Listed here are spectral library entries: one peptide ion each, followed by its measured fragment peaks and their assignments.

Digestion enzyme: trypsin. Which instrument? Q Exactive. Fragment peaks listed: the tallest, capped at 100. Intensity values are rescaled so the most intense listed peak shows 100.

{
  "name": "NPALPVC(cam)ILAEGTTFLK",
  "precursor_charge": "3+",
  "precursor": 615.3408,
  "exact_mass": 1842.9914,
  "data": [
  {"mz": 102.056, "ab": 7, "ion": "immonium E"},
  {"mz": 110.072, "ab": 47},
  {"mz": 116.017, "ab": 8},
  {"mz": 120.081, "ab": 91, "ion": "immonium F"},
  {"mz": 129.103, "ab": 100, "ion": "y1-H2O"},
  {"mz": 130.087, "ab": 51, "ion": "y1-NH3"},
  {"mz": 133.044, "ab": 92, "ion": "immonium C(cam)"},
  {"mz": 136.076, "ab": 79},
  {"mz": 141.102, "ab": 7},
  {"mz": 147.113, "ab": 58, "ion": "y1"},
  {"mz": 157.134, "ab": 27, "ion": "AL-CO internal"},
  {"mz": 169.134, "ab": 15, "ion": "PV-CO internal"},
  {"mz": 173.092, "ab": 13, "ion": "AE-CO internal"},
  {"mz": 185.092, "ab": 22},
  {"mz": 185.129, "ab": 20, "ion": "AL internal"},
  {"mz": 195.077, "ab": 17, "ion": "b2-NH3"},
  {"mz": 197.129, "ab": 22, "ion": "PV internal"},
  {"mz": 199.075, "ab": 7},
  {"mz": 199.180, "ab": 9},
  {"mz": 201.087, "ab": 10, "ion": "AE internal"},
  {"mz": 211.146, "ab": 10, "ion": "LP internal"},
  {"mz": 212.104, "ab": 89, "ion": "b2"},
  {"mz": 213.087, "ab": 28},
  {"mz": 218.151, "ab": 6},
  {"mz": 221.130, "ab": 6, "ion": "TF-CO internal"},
  {"mz": 224.103, "ab": 15},
  {"mz": 229.120, "ab": 6},
  {"mz": 233.164, "ab": 7},
  {"mz": 242.113, "ab": 12},
  {"mz": 246.128, "ab": 9},
  {"mz": 249.124, "ab": 7, "ion": "TF internal"},
  {"mz": 260.197, "ab": 33, "ion": "y2"},
  {"mz": 265.130, "ab": 7, "ion": "b3-H2O"},
  {"mz": 266.113, "ab": 17, "ion": "b3-NH3"},
  {"mz": 266.149, "ab": 14},
  {"mz": 282.183, "ab": 7, "ion": "PAL internal"},
  {"mz": 283.141, "ab": 89, "ion": "b3"},
  {"mz": 326.170, "ab": 7},
  {"mz": 327.693, "ab": 6},
  {"mz": 331.188, "ab": 8},
  {"mz": 357.159, "ab": 36, "ion": "PVC(cam) internal"},
  {"mz": 363.163, "ab": 8},
  {"mz": 376.691, "ab": 7},
  {"mz": 379.197, "ab": 11, "ion": "b4-NH3"},
  {"mz": 396.225, "ab": 89, "ion": "b4"},
  {"mz": 406.172, "ab": 8},
  {"mz": 407.266, "ab": 26, "ion": "y3"},
  {"mz": 442.535, "ab": 11},
  {"mz": 470.246, "ab": 10, "ion": "LPVC(cam) internal"},
  {"mz": 493.276, "ab": 17, "ion": "b5"},
  {"mz": 496.237, "ab": 9},
  {"mz": 518.220, "ab": 9},
  {"mz": 536.236, "ab": 8},
  {"mz": 592.344, "ab": 41, "ion": "b6"},
  {"mz": 666.386, "ab": 23, "ion": "y6"},
  {"mz": 739.133, "ab": 11},
  {"mz": 752.374, "ab": 17, "ion": "b7"},
  {"mz": 760.478, "ab": 8},
  {"mz": 795.422, "ab": 19, "ion": "y7"},
  {"mz": 810.336, "ab": 80},
  {"mz": 848.461, "ab": 9},
  {"mz": 865.443, "ab": 20},
  {"mz": 866.464, "ab": 81, "ion": "y8"},
  {"mz": 979.549, "ab": 16, "ion": "y9"},
  {"mz": 1815.962, "ab": 11}
]
}
P(correct): 99%

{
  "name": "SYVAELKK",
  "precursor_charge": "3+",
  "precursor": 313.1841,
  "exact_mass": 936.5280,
  "data": [
  {"mz": 101.108, "ab": 1, "ion": "immonium K"},
  {"mz": 102.055, "ab": 10, "ion": "immonium E"},
  {"mz": 107.050, "ab": 1},
  {"mz": 110.072, "ab": 11},
  {"mz": 116.071, "ab": 2},
  {"mz": 119.049, "ab": 6},
  {"mz": 121.065, "ab": 1},
  {"mz": 129.102, "ab": 87, "ion": "y1-H2O"},
  {"mz": 130.086, "ab": 6, "ion": "y1-NH3"},
  {"mz": 135.068, "ab": 3},
  {"mz": 136.076, "ab": 96, "ion": "immonium Y"},
  {"mz": 143.118, "ab": 18, "ion": "VA-CO internal"},
  {"mz": 147.044, "ab": 1},
  {"mz": 147.113, "ab": 11, "ion": "y1"},
  {"mz": 155.082, "ab": 3},
  {"mz": 156.113, "ab": 3},
  {"mz": 157.134, "ab": 2},
  {"mz": 158.093, "ab": 4},
  {"mz": 160.076, "ab": 12},
  {"mz": 166.061, "ab": 6},
  {"mz": 171.113, "ab": 11, "ion": "VA internal"},
  {"mz": 173.092, "ab": 7, "ion": "AE-CO internal"},
  {"mz": 175.119, "ab": 19},
  {"mz": 176.071, "ab": 2},
  {"mz": 178.086, "ab": 22},
  {"mz": 190.123, "ab": 1},
  {"mz": 197.129, "ab": 1},
  {"mz": 201.087, "ab": 17, "ion": "AE internal"},
  {"mz": 209.139, "ab": 4},
  {"mz": 215.139, "ab": 2},
  {"mz": 220.108, "ab": 5},
  {"mz": 223.108, "ab": 100, "ion": "a2"},
  {"mz": 225.044, "ab": 1},
  {"mz": 235.144, "ab": 18},
  {"mz": 237.135, "ab": 20},
  {"mz": 242.186, "ab": 17, "ion": "LK internal"},
  {"mz": 250.167, "ab": 2, "ion": "y4-H2O++"},
  {"mz": 251.103, "ab": 6, "ion": "b2"},
  {"mz": 257.198, "ab": 5, "ion": "y2-H2O"},
  {"mz": 257.249, "ab": 2},
  {"mz": 258.181, "ab": 3, "ion": "y2-NH3"},
  {"mz": 260.197, "ab": 1},
  {"mz": 263.144, "ab": 1},
  {"mz": 271.176, "ab": 3},
  {"mz": 275.208, "ab": 18, "ion": "y2"},
  {"mz": 288.203, "ab": 24},
  {"mz": 294.150, "ab": 3},
  {"mz": 294.689, "ab": 3, "ion": "y5++"},
  {"mz": 300.156, "ab": 4, "ion": "VAE internal"},
  {"mz": 334.152, "ab": 2},
  {"mz": 336.203, "ab": 4},
  {"mz": 350.170, "ab": 1, "ion": "b3"},
  {"mz": 352.163, "ab": 4},
  {"mz": 359.239, "ab": 7},
  {"mz": 371.228, "ab": 1, "ion": "ELK internal"},
  {"mz": 380.155, "ab": 1},
  {"mz": 388.292, "ab": 12, "ion": "y3"},
  {"mz": 451.229, "ab": 5},
  {"mz": 460.277, "ab": 1},
  {"mz": 470.274, "ab": 1},
  {"mz": 499.322, "ab": 7, "ion": "y4-H2O"},
  {"mz": 517.334, "ab": 14, "ion": "y4"},
  {"mz": 588.373, "ab": 39, "ion": "y5"},
  {"mz": 687.442, "ab": 1, "ion": "y6"}
]
}
P(correct): 99%

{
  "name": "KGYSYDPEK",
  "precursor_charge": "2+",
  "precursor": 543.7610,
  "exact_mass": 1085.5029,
  "data": [
  {"mz": 101.107, "ab": 8, "ion": "a1"},
  {"mz": 102.056, "ab": 7, "ion": "immonium E"},
  {"mz": 102.092, "ab": 1},
  {"mz": 104.958, "ab": 1},
  {"mz": 110.072, "ab": 13},
  {"mz": 119.049, "ab": 1},
  {"mz": 120.082, "ab": 3},
  {"mz": 129.103, "ab": 95, "ion": "y1-H2O"},
  {"mz": 130.086, "ab": 44, "ion": "y1-NH3"},
  {"mz": 136.076, "ab": 26, "ion": "immonium Y"},
  {"mz": 139.087, "ab": 1},
  {"mz": 141.102, "ab": 3},
  {"mz": 143.118, "ab": 6},
  {"mz": 147.113, "ab": 45, "ion": "y1"},
  {"mz": 157.098, "ab": 2},
  {"mz": 168.113, "ab": 2, "ion": "b2-H2O"},
  {"mz": 169.097, "ab": 8, "ion": "b2-NH3"},
  {"mz": 171.113, "ab": 6},
  {"mz": 175.120, "ab": 11},
  {"mz": 181.097, "ab": 2},
  {"mz": 193.098, "ab": 7, "ion": "GY-CO internal"},
  {"mz": 199.108, "ab": 27, "ion": "PE-CO internal"},
  {"mz": 199.181, "ab": 15},
  {"mz": 205.097, "ab": 2},
  {"mz": 213.088, "ab": 1, "ion": "DP internal"},
  {"mz": 215.139, "ab": 1},
  {"mz": 221.092, "ab": 3, "ion": "GY internal"},
  {"mz": 223.108, "ab": 11, "ion": "YS-CO internal"},
  {"mz": 226.120, "ab": 2},
  {"mz": 227.103, "ab": 33, "ion": "PE internal"},
  {"mz": 227.175, "ab": 8},
  {"mz": 233.787, "ab": 1},
  {"mz": 240.134, "ab": 8},
  {"mz": 244.130, "ab": 3},
  {"mz": 245.113, "ab": 3},
  {"mz": 247.144, "ab": 3},
  {"mz": 251.103, "ab": 6, "ion": "YS internal"},
  {"mz": 256.199, "ab": 1},
  {"mz": 258.146, "ab": 23, "ion": "y2-H2O"},
  {"mz": 261.156, "ab": 6},
  {"mz": 276.156, "ab": 18, "ion": "y2"},
  {"mz": 279.098, "ab": 2, "ion": "YD internal"},
  {"mz": 284.198, "ab": 2},
  {"mz": 286.139, "ab": 3},
  {"mz": 290.115, "ab": 2, "ion": "GYS-H2O internal"},
  {"mz": 301.151, "ab": 1},
  {"mz": 308.124, "ab": 5, "ion": "GYS internal"},
  {"mz": 331.175, "ab": 3, "ion": "b3-H2O"},
  {"mz": 337.188, "ab": 7},
  {"mz": 342.131, "ab": 2, "ion": "DPE internal"},
  {"mz": 349.189, "ab": 6, "ion": "b3"},
  {"mz": 355.198, "ab": 3, "ion": "y3-H2O"},
  {"mz": 366.131, "ab": 11, "ion": "SYD internal"},
  {"mz": 371.240, "ab": 8},
  {"mz": 373.209, "ab": 100, "ion": "y3"},
  {"mz": 387.188, "ab": 2},
  {"mz": 396.151, "ab": 4},
  {"mz": 418.210, "ab": 6, "ion": "b4-H2O"},
  {"mz": 425.709, "ab": 2},
  {"mz": 436.221, "ab": 3, "ion": "b4"},
  {"mz": 444.184, "ab": 2},
  {"mz": 470.221, "ab": 1, "ion": "y4-H2O"},
  {"mz": 488.231, "ab": 6, "ion": "y4"},
  {"mz": 489.762, "ab": 2},
  {"mz": 495.219, "ab": 3},
  {"mz": 498.772, "ab": 2},
  {"mz": 499.273, "ab": 3},
  {"mz": 525.355, "ab": 2},
  {"mz": 529.193, "ab": 2, "ion": "YSYD internal"},
  {"mz": 531.238, "ab": 2},
  {"mz": 547.280, "ab": 1},
  {"mz": 571.289, "ab": 4, "ion": "a5"},
  {"mz": 579.255, "ab": 2},
  {"mz": 581.271, "ab": 2, "ion": "b5-H2O"},
  {"mz": 592.343, "ab": 2},
  {"mz": 599.282, "ab": 4, "ion": "b5"},
  {"mz": 651.299, "ab": 2, "ion": "y5"},
  {"mz": 679.282, "ab": 2},
  {"mz": 680.259, "ab": 2},
  {"mz": 696.300, "ab": 3, "ion": "b6-H2O"},
  {"mz": 697.286, "ab": 6, "ion": "b6-NH3"},
  {"mz": 714.311, "ab": 34, "ion": "b6"},
  {"mz": 715.423, "ab": 2},
  {"mz": 731.273, "ab": 2},
  {"mz": 738.326, "ab": 9, "ion": "y6"},
  {"mz": 860.319, "ab": 3},
  {"mz": 903.067, "ab": 2},
  {"mz": 940.387, "ab": 3},
  {"mz": 958.422, "ab": 21, "ion": "y8"},
  {"mz": 975.125, "ab": 2},
  {"mz": 1046.520, "ab": 2}
]
}
P(correct): 99%

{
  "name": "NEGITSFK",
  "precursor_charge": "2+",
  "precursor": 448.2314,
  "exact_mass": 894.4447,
  "data": [
  {"mz": 102.055, "ab": 53, "ion": "immonium E"},
  {"mz": 110.072, "ab": 43},
  {"mz": 120.081, "ab": 100, "ion": "immonium F"},
  {"mz": 129.066, "ab": 7},
  {"mz": 129.103, "ab": 80, "ion": "y1-H2O"},
  {"mz": 130.087, "ab": 53, "ion": "y1-NH3"},
  {"mz": 136.076, "ab": 25},
  {"mz": 143.118, "ab": 20, "ion": "GI-CO internal"},
  {"mz": 147.113, "ab": 74, "ion": "y1"},
  {"mz": 149.024, "ab": 13},
  {"mz": 153.066, "ab": 7},
  {"mz": 157.061, "ab": 19},
  {"mz": 167.055, "ab": 5},
  {"mz": 171.077, "ab": 29, "ion": "TS-H2O internal"},
  {"mz": 171.113, "ab": 14, "ion": "GI internal"},
  {"mz": 173.128, "ab": 11},
  {"mz": 175.119, "ab": 12},
  {"mz": 181.061, "ab": 18},
  {"mz": 183.113, "ab": 5},
  {"mz": 185.056, "ab": 16},
  {"mz": 187.144, "ab": 5},
  {"mz": 189.087, "ab": 10, "ion": "TS internal"},
  {"mz": 198.087, "ab": 5},
  {"mz": 199.072, "ab": 31},
  {"mz": 199.180, "ab": 7},
  {"mz": 201.123, "ab": 7},
  {"mz": 204.135, "ab": 11},
  {"mz": 207.114, "ab": 10, "ion": "SF-CO internal"},
  {"mz": 209.056, "ab": 5},
  {"mz": 216.099, "ab": 43, "ion": "a2"},
  {"mz": 217.082, "ab": 9},
  {"mz": 224.066, "ab": 7},
  {"mz": 226.083, "ab": 18, "ion": "b2-H2O"},
  {"mz": 227.066, "ab": 8, "ion": "b2-NH3"},
  {"mz": 235.108, "ab": 3, "ion": "SF internal"},
  {"mz": 238.082, "ab": 3},
  {"mz": 242.076, "ab": 8},
  {"mz": 244.093, "ab": 23, "ion": "b2"},
  {"mz": 249.052, "ab": 5},
  {"mz": 254.150, "ab": 8, "ion": "GIT-H2O internal"},
  {"mz": 265.093, "ab": 3},
  {"mz": 267.062, "ab": 13},
  {"mz": 272.161, "ab": 8, "ion": "GIT internal"},
  {"mz": 276.173, "ab": 8, "ion": "y2-H2O"},
  {"mz": 282.145, "ab": 5},
  {"mz": 284.089, "ab": 3, "ion": "b3-NH3"},
  {"mz": 292.130, "ab": 2},
  {"mz": 294.182, "ab": 49, "ion": "y2"},
  {"mz": 301.116, "ab": 5, "ion": "b3"},
  {"mz": 301.151, "ab": 6},
  {"mz": 310.141, "ab": 25},
  {"mz": 310.174, "ab": 4},
  {"mz": 316.151, "ab": 4},
  {"mz": 318.145, "ab": 6},
  {"mz": 318.178, "ab": 10, "ion": "y6-NH3++"},
  {"mz": 323.172, "ab": 8},
  {"mz": 326.183, "ab": 2},
  {"mz": 334.140, "ab": 6},
  {"mz": 341.181, "ab": 9},
  {"mz": 343.208, "ab": 3},
  {"mz": 351.166, "ab": 3},
  {"mz": 352.150, "ab": 7},
  {"mz": 359.027, "ab": 3},
  {"mz": 361.026, "ab": 26},
  {"mz": 363.022, "ab": 2},
  {"mz": 363.205, "ab": 3, "ion": "y3-H2O"},
  {"mz": 373.189, "ab": 2},
  {"mz": 375.169, "ab": 2},
  {"mz": 381.214, "ab": 49, "ion": "y3"},
  {"mz": 383.191, "ab": 2},
  {"mz": 393.176, "ab": 6},
  {"mz": 401.196, "ab": 2},
  {"mz": 413.696, "ab": 2},
  {"mz": 420.228, "ab": 2},
  {"mz": 431.203, "ab": 7},
  {"mz": 438.237, "ab": 2},
  {"mz": 444.243, "ab": 2},
  {"mz": 456.291, "ab": 2},
  {"mz": 460.250, "ab": 2},
  {"mz": 462.199, "ab": 3},
  {"mz": 463.186, "ab": 3},
  {"mz": 464.252, "ab": 5, "ion": "y4-H2O"},
  {"mz": 465.248, "ab": 9},
  {"mz": 470.227, "ab": 3},
  {"mz": 480.209, "ab": 7},
  {"mz": 482.263, "ab": 67, "ion": "y4"},
  {"mz": 532.201, "ab": 2},
  {"mz": 550.214, "ab": 3},
  {"mz": 564.316, "ab": 4},
  {"mz": 595.344, "ab": 10, "ion": "y5"},
  {"mz": 603.361, "ab": 9},
  {"mz": 652.368, "ab": 33, "ion": "y6"},
  {"mz": 662.351, "ab": 4},
  {"mz": 701.357, "ab": 2},
  {"mz": 719.050, "ab": 10},
  {"mz": 763.387, "ab": 2},
  {"mz": 773.386, "ab": 4},
  {"mz": 780.390, "ab": 2},
  {"mz": 781.413, "ab": 3, "ion": "y7"},
  {"mz": 791.397, "ab": 27}
]
}
P(correct): 99%